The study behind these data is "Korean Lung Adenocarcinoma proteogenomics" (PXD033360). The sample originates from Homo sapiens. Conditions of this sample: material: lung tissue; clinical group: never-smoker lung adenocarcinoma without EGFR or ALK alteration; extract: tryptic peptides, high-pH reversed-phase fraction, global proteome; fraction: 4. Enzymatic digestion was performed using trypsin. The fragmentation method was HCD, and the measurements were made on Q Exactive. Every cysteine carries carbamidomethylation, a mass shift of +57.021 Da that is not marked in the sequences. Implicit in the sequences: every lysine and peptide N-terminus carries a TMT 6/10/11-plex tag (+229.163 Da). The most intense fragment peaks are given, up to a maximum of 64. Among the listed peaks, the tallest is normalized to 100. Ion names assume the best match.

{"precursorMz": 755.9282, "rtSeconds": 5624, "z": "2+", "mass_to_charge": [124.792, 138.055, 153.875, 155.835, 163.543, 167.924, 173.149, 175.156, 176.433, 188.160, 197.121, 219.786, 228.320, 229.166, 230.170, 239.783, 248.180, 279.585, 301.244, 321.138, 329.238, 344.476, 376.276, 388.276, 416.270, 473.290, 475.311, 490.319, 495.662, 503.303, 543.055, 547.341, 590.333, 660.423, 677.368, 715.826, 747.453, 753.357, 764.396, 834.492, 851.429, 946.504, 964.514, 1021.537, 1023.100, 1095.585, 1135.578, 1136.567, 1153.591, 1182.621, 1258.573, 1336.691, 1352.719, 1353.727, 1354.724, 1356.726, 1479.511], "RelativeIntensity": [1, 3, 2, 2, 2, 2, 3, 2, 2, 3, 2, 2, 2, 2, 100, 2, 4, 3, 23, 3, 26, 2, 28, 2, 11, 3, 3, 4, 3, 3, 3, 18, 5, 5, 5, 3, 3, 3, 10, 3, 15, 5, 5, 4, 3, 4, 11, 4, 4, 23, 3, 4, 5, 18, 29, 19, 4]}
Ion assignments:
376.276 y1
490.319 y2
547.341 y3
660.423 y4
747.453 y5
834.492 y6
1095.585 y9
1182.621 y10
329.238 b1
416.270 b2
503.303 b3
590.333 b4
677.368 b5
764.396 b6
851.429 b7
964.514 b8
1021.537 b9
1135.578 b10
473.290 y2-17
946.504 b8-18
301.244 a1
388.276 a2
475.311 a3
230.170 tag ion
ID: VSSSSSSLGNK, very high
Modifications: only the fixed ones; Molecular formula: C57[13C]8H113N15[15N]2O23; Calculated mass: 1509.8404 Da; Precursor mass error: +0.9 ppm; Intensity explained: 69%; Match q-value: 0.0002; Protein: Zinc finger C2HC domain-containing protein 1A (ZC2HC1A, Q96GY0)